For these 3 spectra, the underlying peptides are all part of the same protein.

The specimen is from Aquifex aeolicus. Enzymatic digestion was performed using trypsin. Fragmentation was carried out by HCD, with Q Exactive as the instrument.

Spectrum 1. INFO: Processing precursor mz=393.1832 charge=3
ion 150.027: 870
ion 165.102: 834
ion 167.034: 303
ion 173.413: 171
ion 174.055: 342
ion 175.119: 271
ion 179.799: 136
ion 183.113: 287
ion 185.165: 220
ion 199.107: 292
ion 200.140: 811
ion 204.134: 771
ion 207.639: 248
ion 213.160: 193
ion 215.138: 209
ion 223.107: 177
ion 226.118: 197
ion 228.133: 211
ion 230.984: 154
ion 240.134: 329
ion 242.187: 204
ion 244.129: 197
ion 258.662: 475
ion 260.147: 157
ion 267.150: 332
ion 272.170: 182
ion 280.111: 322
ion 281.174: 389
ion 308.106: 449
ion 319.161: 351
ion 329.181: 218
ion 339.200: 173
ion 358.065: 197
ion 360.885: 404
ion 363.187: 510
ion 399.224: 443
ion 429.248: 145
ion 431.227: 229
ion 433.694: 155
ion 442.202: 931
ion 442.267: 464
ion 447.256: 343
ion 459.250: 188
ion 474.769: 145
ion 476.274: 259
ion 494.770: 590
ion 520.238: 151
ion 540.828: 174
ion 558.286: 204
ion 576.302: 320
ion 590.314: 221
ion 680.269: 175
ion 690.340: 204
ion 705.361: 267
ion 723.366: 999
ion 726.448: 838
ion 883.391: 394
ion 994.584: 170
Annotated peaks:
  204.134 y2 +GK
  319.161 y3 +D
  447.256 y4 +K
  576.302 y5 +E
  723.366 y6 +F
  883.391 y7 +C(+57.02)
  442.202 y7(2+)
  429.248 y4-H2O
  558.286 y5-H2O
  705.361 y6-H2O
  267.150 a2
  520.238 FEKD internal
Sequence: FFC(+57.02)FEKDGK - 0.99

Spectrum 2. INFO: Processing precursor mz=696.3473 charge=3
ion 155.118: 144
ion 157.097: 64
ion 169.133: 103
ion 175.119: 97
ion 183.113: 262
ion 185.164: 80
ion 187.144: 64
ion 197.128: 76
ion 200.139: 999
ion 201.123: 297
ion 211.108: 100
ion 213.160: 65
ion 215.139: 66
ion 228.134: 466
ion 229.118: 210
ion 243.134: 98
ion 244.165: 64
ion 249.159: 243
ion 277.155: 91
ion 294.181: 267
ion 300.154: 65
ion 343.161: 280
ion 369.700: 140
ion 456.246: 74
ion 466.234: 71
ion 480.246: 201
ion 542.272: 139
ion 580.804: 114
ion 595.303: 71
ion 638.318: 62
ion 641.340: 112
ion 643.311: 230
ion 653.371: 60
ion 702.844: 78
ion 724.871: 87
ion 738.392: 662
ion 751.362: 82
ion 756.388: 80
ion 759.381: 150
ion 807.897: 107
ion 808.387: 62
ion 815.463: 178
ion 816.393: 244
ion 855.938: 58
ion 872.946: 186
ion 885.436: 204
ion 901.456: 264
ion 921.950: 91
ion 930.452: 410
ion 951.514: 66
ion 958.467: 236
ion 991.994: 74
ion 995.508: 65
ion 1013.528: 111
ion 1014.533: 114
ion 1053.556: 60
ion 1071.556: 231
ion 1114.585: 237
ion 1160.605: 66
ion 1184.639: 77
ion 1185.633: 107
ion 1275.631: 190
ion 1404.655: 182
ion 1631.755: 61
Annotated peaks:
  294.181 y2 +FK
  480.246 y4 +GE
  643.311 y5 +Y
  756.388 y6 +I
  885.436 y7 +E
  1013.528 y8 +K
  1160.605 y9 +F
  580.804 y9(2+)
  1275.631 y10 +D
  638.318 y10(2+)
  1404.655 y11 +E
  702.844 y11(2+)
  759.381 y12(2+) +L
  816.393 y13(2+) +N
  872.946 y14(2+) +L
  930.452 y15(2+) +D
  228.134 b2 +NL
  343.161 b3 +D
  456.246 b4 +L
  277.155 y2-NH3
  738.392 y6-H2O
  369.700 y6-H2O(2+)
  995.508 y8-H2O
  807.897 y13-NH3(2+)
  921.950 y15-NH3(2+)
  211.108 b2-NH3
  200.139 a2
  201.123 LD-CO internal
  215.139 LE-CO internal
  229.118 LD internal
  243.134 LE internal
  1014.533 y8 13C
Sequence: NLDLNLEDFKEIYGEFK - 0.99

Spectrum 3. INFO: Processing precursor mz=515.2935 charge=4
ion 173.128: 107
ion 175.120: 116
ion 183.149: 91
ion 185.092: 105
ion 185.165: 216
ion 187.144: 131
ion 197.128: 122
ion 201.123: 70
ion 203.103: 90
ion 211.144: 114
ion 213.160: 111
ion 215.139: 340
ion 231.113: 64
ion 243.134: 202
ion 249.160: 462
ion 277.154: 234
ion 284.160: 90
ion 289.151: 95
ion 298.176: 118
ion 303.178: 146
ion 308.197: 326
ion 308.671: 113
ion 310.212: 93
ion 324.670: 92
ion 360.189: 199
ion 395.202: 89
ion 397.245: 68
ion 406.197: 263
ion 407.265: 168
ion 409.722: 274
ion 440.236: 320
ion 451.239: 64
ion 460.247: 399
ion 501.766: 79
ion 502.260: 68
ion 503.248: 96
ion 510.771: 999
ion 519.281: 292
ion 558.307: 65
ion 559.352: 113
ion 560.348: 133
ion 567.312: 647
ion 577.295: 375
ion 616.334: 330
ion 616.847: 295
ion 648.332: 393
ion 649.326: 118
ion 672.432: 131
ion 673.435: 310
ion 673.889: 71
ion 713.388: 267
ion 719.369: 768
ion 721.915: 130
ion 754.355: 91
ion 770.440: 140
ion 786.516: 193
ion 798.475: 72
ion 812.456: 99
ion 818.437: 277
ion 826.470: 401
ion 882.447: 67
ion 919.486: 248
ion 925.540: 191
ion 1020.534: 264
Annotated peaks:
  175.120 y1 +R
  303.178 y2 +Q
  440.236 y3 +H
  577.295 y4 +H
  289.151 y4(2+)
  648.332 y5 +A
  324.670 y5(2+)
  719.369 y6 +A
  360.189 y6(2+)
  818.437 y7 +V
  409.722 y7(2+)
  919.486 y8 +T
  460.247 y8(2+)
  1020.534 y9 +T
  510.771 y9(2+)
  567.312 y10(2+) +I
  616.847 y11(2+) +V
  721.915 y13(2+) +PL
  770.440 y14(2+) +P
  277.154 b2 +YL
  406.197 b3 +E
  519.281 b4 +L
  616.334 b5 +P
  713.388 b6 +P
  826.470 b7 +L
  925.540 b8 +V
  451.239 y8-H2O(2+)
  501.766 y9-H2O(2+)
  502.260 y9-NH3(2+)
  558.307 y10-H2O(2+)
  249.160 a2
  798.475 a7
  173.128 TV-CO internal
  183.149 LP-CO internal
  185.092 TT-H2O internal
  185.165 LV-CO internal
  187.144 IT-CO internal
  197.128 IT-H2O internal
  201.123 TV internal
  203.103 TT internal
  211.144 LP internal
  213.160 LV internal
  215.139 IT internal
  243.134 LE internal
  308.197 LPP internal
  310.212 PLV internal
  407.265 PPLV internal
Sequence: YLELPPLVITTVAAHHQR - 0.99

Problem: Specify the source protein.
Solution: Glycine--tRNA ligase beta subunit (glyS, O67898).

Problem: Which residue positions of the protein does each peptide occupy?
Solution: YLELPPLVITTVAAHHQR (263-280), FFCFEKDGK (281-289), NLDLNLEDFKEIYGEFK (486-502).

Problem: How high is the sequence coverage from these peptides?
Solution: 7% of the sequence (44 out of 664 residues).